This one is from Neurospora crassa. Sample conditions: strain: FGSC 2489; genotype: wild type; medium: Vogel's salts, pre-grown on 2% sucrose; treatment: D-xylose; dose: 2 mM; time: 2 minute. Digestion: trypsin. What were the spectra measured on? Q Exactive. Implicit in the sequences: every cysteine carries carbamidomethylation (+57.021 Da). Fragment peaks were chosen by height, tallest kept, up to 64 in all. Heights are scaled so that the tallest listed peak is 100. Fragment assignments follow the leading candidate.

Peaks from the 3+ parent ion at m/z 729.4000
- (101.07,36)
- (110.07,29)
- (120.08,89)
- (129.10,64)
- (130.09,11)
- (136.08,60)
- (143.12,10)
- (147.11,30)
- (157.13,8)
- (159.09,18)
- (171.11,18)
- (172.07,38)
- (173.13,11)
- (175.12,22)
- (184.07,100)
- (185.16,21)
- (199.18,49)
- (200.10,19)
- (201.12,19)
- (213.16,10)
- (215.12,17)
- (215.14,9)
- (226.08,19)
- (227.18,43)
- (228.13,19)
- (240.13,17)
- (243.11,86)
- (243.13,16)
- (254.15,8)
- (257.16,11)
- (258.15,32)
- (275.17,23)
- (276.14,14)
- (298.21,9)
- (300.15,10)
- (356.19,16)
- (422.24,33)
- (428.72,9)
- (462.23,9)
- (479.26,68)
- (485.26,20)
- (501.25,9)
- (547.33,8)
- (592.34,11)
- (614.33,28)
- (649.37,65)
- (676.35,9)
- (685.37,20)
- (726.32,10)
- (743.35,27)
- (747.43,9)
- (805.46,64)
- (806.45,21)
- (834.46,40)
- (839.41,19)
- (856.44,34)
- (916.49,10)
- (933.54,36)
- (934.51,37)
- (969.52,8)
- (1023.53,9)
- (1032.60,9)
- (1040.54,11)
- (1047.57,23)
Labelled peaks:
* 101.07 = imm(Q)
* 120.08 = imm(F)
* 129.10 = y1-H2O
* 130.09 = y1-NH3
* 143.12 = int(IG-CO)
* 147.11 = y1
* 171.11 = int(IG)
* 172.07 = b2
* 185.16 = int(VL-CO)
* 199.18 = int(LL-CO)
* 213.16 = int(VL)
* 215.12 = a3
* 215.14 = int(IE-CO)
* 226.08 = b3-NH3
* 227.18 = int(LL)
* 228.13 = int(GIG)
* 240.13 = y4^2+
* 243.11 = b3
* 243.13 = int(IE)
* 257.16 = y2-H2O
* 258.15 = y2-NH3
* 275.17 = y2
* 276.14 = int(FQ)
* 298.21 = int(LLA)
* 300.15 = int(IEG)
* 356.19 = b4
* 422.24 = y3
* 462.23 = y4-NH3
* 479.26 = y4
* 592.34 = y5
* 649.37 = y6
* 726.32 = b8-NH3
* 743.35 = b8
* 805.46 = y8
* 839.41 = b9-NH3
* 856.44 = b9
* 916.49 = y9-H2O
* 934.51 = y9
* 969.52 = b10
* 1023.53 = b11-NH3
* 1047.57 = y10
Proposed peptide: NGAIGCAVLLAVIEGVGIGFQK, probability 90%
Error: -6.7 ppm
Matched intensity: 69%
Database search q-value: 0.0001
Taxon: Neurospora crassa
Neutral mass: 2185.178 Da